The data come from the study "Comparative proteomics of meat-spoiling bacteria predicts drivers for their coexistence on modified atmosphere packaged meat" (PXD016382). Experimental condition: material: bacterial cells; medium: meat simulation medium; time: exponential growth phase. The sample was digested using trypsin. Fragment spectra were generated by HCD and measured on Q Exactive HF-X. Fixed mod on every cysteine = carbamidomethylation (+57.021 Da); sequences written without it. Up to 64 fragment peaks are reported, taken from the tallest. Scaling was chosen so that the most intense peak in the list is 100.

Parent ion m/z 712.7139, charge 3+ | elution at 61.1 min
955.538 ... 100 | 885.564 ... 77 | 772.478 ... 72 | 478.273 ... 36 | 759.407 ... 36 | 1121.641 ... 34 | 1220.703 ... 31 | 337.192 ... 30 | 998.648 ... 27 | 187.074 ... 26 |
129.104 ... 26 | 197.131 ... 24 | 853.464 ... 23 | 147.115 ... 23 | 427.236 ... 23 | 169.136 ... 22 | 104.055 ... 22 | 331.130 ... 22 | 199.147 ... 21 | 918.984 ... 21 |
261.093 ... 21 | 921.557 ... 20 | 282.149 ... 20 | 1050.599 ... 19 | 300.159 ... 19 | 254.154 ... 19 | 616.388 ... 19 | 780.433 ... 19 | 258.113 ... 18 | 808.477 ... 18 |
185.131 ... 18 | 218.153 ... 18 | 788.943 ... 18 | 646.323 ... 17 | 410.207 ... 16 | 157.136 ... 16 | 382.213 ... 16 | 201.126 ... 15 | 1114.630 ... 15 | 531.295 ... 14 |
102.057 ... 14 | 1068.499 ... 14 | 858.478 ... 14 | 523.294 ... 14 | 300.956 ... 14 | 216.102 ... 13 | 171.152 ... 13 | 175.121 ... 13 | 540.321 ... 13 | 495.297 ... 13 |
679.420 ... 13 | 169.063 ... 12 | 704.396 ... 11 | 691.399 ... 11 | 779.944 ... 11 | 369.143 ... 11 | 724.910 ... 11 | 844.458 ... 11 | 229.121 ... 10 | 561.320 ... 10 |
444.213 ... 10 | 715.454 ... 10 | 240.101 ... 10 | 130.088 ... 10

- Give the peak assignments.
  m/z 147.115: y1
m/z 679.420: y5
m/z 921.557: y7
m/z 1050.599: y8
m/z 1121.641: y9
m/z 561.320: y9++
m/z 1220.703: y10
m/z 724.910: y12++
m/z 788.943: y13++
m/z 853.464: y14++
m/z 918.984: y15++
m/z 187.074: b2
m/z 300.159: b3
m/z 129.104: y1-H2O
m/z 130.088: y1-NH3
m/z 779.944: y13-H2O++
m/z 780.433: y13-NH3++
m/z 844.458: y14-H2O++
m/z 169.063: b2-H2O
m/z 282.149: b3-H2O
m/z 102.057: a1
m/z 104.055: immonium M

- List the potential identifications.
  EGIMEQEVVAEIEYQLKK - 0.99
Likely also present: LGANAILGVSIAVAR (2+, m/z 712.94): y1 175.121, b5 427.236, b6 540.321, y6 616.388, y7 715.454, y8 772.478, y9 885.564, y10 998.648